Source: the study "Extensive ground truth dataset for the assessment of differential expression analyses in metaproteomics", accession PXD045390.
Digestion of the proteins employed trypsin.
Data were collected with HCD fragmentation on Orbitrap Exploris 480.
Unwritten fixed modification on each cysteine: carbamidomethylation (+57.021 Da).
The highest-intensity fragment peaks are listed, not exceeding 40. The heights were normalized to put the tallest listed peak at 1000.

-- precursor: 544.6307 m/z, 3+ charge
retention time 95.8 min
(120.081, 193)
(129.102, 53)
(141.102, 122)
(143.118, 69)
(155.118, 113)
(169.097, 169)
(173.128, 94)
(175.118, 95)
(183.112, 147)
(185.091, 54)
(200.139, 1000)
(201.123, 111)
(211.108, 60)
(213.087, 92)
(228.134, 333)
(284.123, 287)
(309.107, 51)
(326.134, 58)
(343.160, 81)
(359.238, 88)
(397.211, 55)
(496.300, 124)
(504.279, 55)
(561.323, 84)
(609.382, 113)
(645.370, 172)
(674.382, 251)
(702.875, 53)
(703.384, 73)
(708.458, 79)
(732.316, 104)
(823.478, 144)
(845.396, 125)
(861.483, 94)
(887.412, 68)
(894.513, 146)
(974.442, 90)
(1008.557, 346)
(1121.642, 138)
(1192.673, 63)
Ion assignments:
a_2: 200.139
y_9: 1008.557
b_2: 228.134
DPA internal: 284.123
y_12²⁺: 645.370
PA internal: 169.097
y_8: 894.513
y_7: 823.478
y_10: 1121.642
y_4: 496.300
PA-CO internal: 141.102
y_5: 609.382
y_1: 175.118
DP internal: 213.087
y_3: 359.238
y_10²⁺: 561.323
b_3: 343.160
y_11: 1192.673
b_2-NH3: 211.108
b_3-NH3: 326.134
DP-CO internal: 185.091
y_13²⁺: 702.875
Candidate sequences:
* NIDPALNADVLHALR: 95%
Modified residues: none
Formula: C71H118N22O22
Mass error: -5.4 ppm
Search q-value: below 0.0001
Precursor neutral mass: 1630.870 Da
Order not shown by the fragments: N1-I2, D9-V10, A13-L14
Probably mixed in: KGDTSENLIGLLESR [z=3] - y_4 504.279, y_6 674.382, b_7 732.316, b_8 845.396